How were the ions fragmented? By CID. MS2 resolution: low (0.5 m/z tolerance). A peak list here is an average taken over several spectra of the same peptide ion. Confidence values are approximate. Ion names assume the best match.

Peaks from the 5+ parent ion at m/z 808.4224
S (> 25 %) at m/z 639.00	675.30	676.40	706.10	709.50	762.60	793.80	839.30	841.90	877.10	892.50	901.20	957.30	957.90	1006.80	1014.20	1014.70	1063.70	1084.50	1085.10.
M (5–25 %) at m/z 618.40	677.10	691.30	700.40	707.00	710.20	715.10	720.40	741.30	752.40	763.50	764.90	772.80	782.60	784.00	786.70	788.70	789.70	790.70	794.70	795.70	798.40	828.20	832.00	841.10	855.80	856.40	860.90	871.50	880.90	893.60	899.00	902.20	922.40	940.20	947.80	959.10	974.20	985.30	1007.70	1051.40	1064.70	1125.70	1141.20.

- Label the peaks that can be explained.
  y5 (618.40); y6 (675.30); y12²⁺ (706.10); y13²⁺ (762.60); b6 (700.40); b15²⁺ (786.70); b17²⁺ (901.20); b19²⁺ (1014.20); b23³⁺ (839.30); b24³⁺ (877.10); b29³⁺ (1084.50); b20³⁺ or y18³⁺ (709.50); b8-H2O or y15²⁺ (892.50); b18²⁺ or y16²⁺ (957.30)

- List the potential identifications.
  RLDISDLPAVSHPGLTQILVEEMLPHC(+57.02)EVLGVDWAK (very high)

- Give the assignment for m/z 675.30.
  m/z 675.30: y6, the last 6 residues (GVDWAK), charge 1+.

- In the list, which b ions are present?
  b6, b15, b17, b19, b23, b24 and b29.